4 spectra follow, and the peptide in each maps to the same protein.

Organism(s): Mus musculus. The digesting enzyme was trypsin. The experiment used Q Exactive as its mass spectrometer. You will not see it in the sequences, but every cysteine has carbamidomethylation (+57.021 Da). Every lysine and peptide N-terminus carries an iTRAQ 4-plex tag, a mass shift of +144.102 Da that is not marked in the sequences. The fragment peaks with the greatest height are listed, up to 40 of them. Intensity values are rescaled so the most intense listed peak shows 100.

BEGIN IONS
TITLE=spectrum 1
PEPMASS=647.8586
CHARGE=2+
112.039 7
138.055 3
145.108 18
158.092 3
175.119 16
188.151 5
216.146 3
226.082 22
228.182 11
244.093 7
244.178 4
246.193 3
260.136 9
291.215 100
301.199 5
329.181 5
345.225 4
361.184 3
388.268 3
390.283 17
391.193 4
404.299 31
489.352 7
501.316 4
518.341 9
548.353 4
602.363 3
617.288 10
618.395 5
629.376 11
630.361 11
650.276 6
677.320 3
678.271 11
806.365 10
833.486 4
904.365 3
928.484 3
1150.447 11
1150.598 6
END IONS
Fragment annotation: [(291.215, "y1 +K"), (390.283, "y2 +V"), (489.352, "y3 +V"), (618.395, "y4 +E"), (833.486, "y6 +SQ"), (260.136, "b1 +D"), (361.184, "b2 +T"), (677.320, "b5 +TSQ"), (806.365, "b6 +E"), (145.108, "whole tag")]
Peptide: DTTSQEVVK - 99%

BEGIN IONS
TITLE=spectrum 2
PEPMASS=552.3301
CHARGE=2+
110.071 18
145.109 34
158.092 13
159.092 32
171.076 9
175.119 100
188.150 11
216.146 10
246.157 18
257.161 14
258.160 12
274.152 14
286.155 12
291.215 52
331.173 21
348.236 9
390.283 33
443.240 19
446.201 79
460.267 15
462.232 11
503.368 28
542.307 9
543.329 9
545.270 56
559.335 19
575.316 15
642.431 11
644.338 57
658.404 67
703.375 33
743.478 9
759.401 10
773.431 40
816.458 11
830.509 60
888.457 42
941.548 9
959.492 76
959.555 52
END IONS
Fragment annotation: [(175.119, "y1 +R"), (642.431, "y5"), (743.478, "y6 +T"), (830.509, "y7 +S"), (274.152, "b1 +E"), (462.232, "b3 +ST"), (575.316, "b4 +L"), (703.375, "b5 +Q"), (816.458, "b6 +L"), (158.092, "y1-NH3"), (246.157, "a1"), (543.329, "precursor-H2O 2+"), (145.109, "whole tag")]
Peptide: ESTLQLIR - 99%

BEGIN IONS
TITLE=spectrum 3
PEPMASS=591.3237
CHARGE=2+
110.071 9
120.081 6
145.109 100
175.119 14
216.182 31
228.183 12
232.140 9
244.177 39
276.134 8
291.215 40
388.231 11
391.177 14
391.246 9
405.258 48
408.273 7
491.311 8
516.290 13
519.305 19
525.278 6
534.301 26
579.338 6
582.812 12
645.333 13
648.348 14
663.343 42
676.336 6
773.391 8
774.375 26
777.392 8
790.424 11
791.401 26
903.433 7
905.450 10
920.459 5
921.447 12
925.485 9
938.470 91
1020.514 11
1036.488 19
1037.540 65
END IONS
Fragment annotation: [(291.215, "y1 +K"), (405.258, "y2 +N"), (534.301, "y3 +E"), (663.343, "y4 +E"), (791.401, "y5 +Q"), (938.470, "y6 +F"), (244.177, "b1 +V"), (391.246, "b2 +F"), (519.305, "b3 +Q"), (648.348, "b4 +E"), (777.392, "b5 +E"), (388.231, "y2-NH3"), (516.290, "y3-H2O"), (645.333, "y4-H2O"), (773.391, "y5-H2O"), (774.375, "y5-NH3"), (920.459, "y6-H2O"), (921.447, "y6-NH3"), (216.182, "a1"), (491.311, "a3"), (582.812, "precursor-NH3 2+"), (276.134, "FQ internal"), (120.081, "F immonium"), (145.109, "whole tag")]
Peptide: VFQEENK - 99%

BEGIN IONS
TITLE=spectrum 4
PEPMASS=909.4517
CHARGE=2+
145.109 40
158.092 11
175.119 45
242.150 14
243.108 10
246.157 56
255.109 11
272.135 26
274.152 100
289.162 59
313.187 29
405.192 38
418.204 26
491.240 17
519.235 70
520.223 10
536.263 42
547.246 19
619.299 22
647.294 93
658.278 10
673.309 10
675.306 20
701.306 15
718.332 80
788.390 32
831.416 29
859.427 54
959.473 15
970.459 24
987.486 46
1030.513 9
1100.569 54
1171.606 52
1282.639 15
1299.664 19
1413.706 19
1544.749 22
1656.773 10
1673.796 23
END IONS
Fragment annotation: [(175.119, "y1 +R"), (289.162, "y2 +N"), (418.204, "y3 +E"), (547.246, "y4 +E"), (675.306, "y5 +Q"), (788.390, "y6 +L"), (859.427, "y7 +A"), (987.486, "y8 +Q"), (1100.569, "y9 +L"), (1171.606, "y10 +A"), (1299.664, "y11 +Q"), (1413.706, "y12 +N"), (1544.749, "y13 +M"), (274.152, "b1 +E"), (405.192, "b2 +M"), (519.235, "b3 +N"), (647.294, "b4 +Q"), (718.332, "b5 +A"), (831.416, "b6 +L"), (959.473, "b7 +Q"), (1030.513, "b8 +A"), (158.092, "y1-NH3"), (272.135, "y2-NH3"), (658.278, "y5-NH3"), (970.459, "y8-NH3"), (1282.639, "y11-NH3"), (701.306, "b5-NH3"), (246.157, "a1"), (491.240, "a3"), (619.299, "a4"), (242.150, "LQ internal"), (243.108, "NQ internal"), (313.187, "QAL internal"), (145.109, "whole tag")]
Peptide: EMNQALQALQEENR - 99%

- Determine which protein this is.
  Protein chibby homolog 2 (Cby2, Q32MG2).

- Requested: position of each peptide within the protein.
  DTTSQEVVK (220-228), ESTLQLIR (241-248), EMNQALQALQEENR (358-371), VFQEENK (389-395).

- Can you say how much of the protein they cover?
  9% coverage, from 38 of 446 residues.